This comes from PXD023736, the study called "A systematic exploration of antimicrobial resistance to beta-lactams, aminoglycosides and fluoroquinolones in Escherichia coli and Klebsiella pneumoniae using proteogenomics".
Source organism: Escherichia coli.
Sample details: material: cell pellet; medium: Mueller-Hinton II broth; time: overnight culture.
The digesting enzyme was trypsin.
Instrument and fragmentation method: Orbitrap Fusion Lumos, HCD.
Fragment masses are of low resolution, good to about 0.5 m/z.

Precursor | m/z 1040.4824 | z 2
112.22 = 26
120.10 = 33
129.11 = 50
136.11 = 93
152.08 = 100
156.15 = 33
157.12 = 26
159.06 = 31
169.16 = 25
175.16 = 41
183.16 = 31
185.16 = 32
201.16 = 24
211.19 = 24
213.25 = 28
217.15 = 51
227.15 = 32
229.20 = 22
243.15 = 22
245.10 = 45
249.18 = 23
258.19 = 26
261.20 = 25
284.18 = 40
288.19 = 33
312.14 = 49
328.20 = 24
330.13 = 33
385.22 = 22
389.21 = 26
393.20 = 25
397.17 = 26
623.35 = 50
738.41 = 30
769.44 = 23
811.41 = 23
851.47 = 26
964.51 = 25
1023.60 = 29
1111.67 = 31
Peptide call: M(ox)TPFMTEDFLLDTEFAR
Match confidence: 0.75
Close rivals: MTPFM(ox)TEDFLLDTEFAR 0.15
Neutral mass: 2078.950 Da
Peak labels (best match):
175.16: y1
229.20: y2-NH3
249.18: b2
328.20: b3-H2O
393.20: y3
623.35: y5
738.41: y6
851.47: y7
964.51: y8
1111.67: y9